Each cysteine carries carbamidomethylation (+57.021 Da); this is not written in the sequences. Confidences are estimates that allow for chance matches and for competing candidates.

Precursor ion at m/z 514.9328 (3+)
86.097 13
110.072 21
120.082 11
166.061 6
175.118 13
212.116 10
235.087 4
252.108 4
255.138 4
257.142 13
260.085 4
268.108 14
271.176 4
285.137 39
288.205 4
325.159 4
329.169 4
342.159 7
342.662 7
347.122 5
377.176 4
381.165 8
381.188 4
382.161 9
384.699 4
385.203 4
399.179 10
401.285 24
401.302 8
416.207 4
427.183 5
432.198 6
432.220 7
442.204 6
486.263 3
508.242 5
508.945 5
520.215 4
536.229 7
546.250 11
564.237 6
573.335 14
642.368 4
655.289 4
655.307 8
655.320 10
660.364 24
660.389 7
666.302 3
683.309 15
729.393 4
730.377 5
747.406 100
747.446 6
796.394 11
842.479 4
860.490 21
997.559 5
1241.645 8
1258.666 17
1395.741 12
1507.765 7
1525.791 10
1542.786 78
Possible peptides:
#1 FHFNHLSSGDLLR, probability 99%
Molecular formula: C70H103N21O19
Calculated mass: 1541.7739 Da
Mass error: +1.7 ppm
Explained intensity: 64%
Bond coverage: 8 of 12
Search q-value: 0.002
Protein's organism: Schistosoma haematobium
Measured neutral mass: 1541.777 Da
Order not fixed by the main ion series: F1-H2, F3-N4, G9-D10
Peak annotations: {"86.097": "L/I immonium", "110.072": "H immonium", "120.082": "F immonium", "175.118": "y(1)", "257.142": "a(2)", "271.176": "y(2)-NH3", "285.137": "b(2)", "288.205": "y(2)", "342.159": "b(5)++", "347.122": "internal SSGD", "399.179": "internal HFN", "401.285": "y(3)", "546.250": "b(4)", "573.335": "y(5)", "642.368": "y(6)-H2O", "683.309": "b(5)", "729.393": "y(7)-H2O", "730.377": "y(7)-NH3", "747.406": "y(7)", "796.394": "b(6)", "842.479": "y(8)-H2O", "860.490": "y(8)", "997.559": "y(9)", "1241.645": "y(11)-NH3", "1258.666": "y(11)", "1542.786": "precursor"}

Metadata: The specimen is from Schistosoma haematobium. First in-depth proteomic characterisation of Schistosoma haematobium extracts that interact with the host: adult excretory/secretory products, adult tegument, egg excretory/secretory products and soluble egg antigens. Adult ES, tegument and egg ES were fractionated by OFFGEL electrophoresis into 24 fractions per replicate, while soluble egg antigen samples were digested in solution; numbers of replicates differ between extracts. Recorded for this sample: run type: fraction series; strain: Egyptian strain; extract: OFFGEL fraction, trypsin digest; fraction: 15. Digestion was done with trypsin. Spectra were acquired on TripleTOF 5600.